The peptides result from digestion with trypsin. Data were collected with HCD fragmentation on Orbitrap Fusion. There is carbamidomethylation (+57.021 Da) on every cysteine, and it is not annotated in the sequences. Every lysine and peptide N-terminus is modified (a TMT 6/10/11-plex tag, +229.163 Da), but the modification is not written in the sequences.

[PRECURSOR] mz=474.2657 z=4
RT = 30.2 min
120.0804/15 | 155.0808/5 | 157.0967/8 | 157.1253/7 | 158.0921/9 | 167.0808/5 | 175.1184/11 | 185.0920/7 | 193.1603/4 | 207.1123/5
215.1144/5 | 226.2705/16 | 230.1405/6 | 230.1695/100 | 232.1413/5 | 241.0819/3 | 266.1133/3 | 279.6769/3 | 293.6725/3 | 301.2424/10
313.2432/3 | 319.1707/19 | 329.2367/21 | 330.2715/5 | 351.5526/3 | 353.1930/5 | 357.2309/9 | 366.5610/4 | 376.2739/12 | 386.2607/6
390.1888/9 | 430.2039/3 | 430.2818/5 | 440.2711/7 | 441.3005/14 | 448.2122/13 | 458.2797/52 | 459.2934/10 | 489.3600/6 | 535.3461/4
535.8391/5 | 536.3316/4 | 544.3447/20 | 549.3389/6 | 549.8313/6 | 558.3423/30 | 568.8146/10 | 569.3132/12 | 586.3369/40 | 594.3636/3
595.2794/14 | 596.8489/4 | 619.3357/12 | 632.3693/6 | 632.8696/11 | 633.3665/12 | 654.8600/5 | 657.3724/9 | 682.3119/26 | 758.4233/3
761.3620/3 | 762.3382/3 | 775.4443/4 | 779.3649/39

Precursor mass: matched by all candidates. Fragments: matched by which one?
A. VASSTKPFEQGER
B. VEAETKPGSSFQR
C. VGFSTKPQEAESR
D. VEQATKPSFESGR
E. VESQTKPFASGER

Candidate D. The b and y ions that match come to 2 for A, 3 for B, 3 for C, 17 for D and 4 for E.

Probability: 99%
Matched peaks:
120.0804	immonium F
157.0967	int(PS-CO)
158.0921	y1-NH3
167.0808	int(PS-H2O)
175.1184	y1
185.0920	int(PS)
215.1144	y2-NH3
230.1695	intact tag
232.1413	y2
301.2424	a1
319.1707	y3
329.2367	b1
390.1888	y7++
430.2039	y4-H2O
430.2818	a2
440.2711	b2-H2O
448.2122	y4
458.2797	b2
549.3389	b6-H2O++
549.8313	b6-NH3++
558.3423	b6++
568.8146	y8++
569.3132	b3-NH3
586.3369	b3
595.2794	y5
619.3357	y9++
654.8600	y10++
657.3724	b4
682.3119	y6
758.4233	b5
761.3620	y7-H2O
762.3382	y7-NH3
779.3649	y7